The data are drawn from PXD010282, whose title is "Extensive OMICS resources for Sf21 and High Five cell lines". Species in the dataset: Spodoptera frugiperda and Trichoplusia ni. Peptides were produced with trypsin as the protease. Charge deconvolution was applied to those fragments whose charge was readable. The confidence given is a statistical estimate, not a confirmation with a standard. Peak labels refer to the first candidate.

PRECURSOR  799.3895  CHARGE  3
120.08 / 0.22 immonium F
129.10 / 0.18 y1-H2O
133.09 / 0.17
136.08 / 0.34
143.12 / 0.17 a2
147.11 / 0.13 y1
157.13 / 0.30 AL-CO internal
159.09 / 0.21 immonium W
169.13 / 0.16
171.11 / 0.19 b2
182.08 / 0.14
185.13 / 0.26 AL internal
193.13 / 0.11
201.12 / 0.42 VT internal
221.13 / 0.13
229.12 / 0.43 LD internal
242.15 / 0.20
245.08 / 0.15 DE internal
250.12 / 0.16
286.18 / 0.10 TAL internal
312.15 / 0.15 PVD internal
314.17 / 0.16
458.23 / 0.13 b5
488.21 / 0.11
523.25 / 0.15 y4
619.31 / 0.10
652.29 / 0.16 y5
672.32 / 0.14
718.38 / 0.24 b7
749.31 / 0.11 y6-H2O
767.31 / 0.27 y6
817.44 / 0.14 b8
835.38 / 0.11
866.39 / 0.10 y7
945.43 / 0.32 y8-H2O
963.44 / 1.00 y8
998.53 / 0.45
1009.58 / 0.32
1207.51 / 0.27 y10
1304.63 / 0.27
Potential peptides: {"VADTALFVTSALDEPVDEW[Trp->Kynurenin]GEK": "85%", "anything else": "15%"}
PTMs: oxidation to kynurenine on W19
Elemental formula: C106H162N24O39
Calculated mass: 2395.1431 Da
Intensity explained: 65%
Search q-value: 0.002